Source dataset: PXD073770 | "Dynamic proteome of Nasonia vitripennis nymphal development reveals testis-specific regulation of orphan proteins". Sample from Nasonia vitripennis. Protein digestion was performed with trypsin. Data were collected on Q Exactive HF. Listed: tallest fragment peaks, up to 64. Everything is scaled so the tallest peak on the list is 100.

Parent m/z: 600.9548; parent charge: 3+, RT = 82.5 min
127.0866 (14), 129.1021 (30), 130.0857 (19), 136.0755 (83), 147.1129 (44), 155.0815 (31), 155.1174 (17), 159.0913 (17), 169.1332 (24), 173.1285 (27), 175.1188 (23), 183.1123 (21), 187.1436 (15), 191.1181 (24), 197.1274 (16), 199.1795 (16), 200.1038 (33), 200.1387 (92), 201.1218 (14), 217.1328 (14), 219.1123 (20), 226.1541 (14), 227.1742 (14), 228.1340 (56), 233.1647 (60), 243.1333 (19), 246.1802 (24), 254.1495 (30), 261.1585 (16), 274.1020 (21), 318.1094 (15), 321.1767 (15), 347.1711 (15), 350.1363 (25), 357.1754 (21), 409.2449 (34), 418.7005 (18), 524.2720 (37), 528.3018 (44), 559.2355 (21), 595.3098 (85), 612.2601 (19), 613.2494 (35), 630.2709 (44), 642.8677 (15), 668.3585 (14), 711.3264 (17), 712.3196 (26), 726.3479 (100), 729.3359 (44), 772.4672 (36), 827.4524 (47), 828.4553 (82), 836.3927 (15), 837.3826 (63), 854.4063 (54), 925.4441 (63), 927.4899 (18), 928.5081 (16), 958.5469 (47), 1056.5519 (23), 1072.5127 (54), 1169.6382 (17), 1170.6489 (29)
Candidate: NLESDAVFAQMADYVK (confidence 0.99)
Theoretical neutral mass: 1799.8400 Da; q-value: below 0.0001; Protein match: Peroxisomal multifunctional enzyme type 2 (100123018, A0A7M7G8S9); Precursor neutral mass: 1799.843 Da; Order not shown by the fragments: N1-L2, S4-D5
Ions assigned: 129.10 y1-H2O+, 130.09 y1-NH3+, 136.08 immonium Y, 147.11 y1+, 191.12 internal-FA-CO, 200.10 internal-AQ, 200.14 a2+, 219.11 internal-FA, 228.13 b2+, 243.13 internal-LE, 246.18 y2+, 274.10 internal-SDA, 318.11 internal-MAD, 347.17 internal-FAQ, 350.14 internal-ADY, 357.18 b3+, 409.24 y3+, 418.70 y7-H2O++, 524.27 y4+, 559.24 b5+, 595.31 y5+, 612.26 b6-H2O+, 613.25 b6-NH3+, 630.27 b6+, 711.33 b7-H2O+, 712.32 b7-NH3+, 726.35 y6+, 729.34 b7+, 836.39 y7-H2O+, 837.38 y7-NH3+, 854.41 y7+, 925.44 y8+, 1072.51 y9+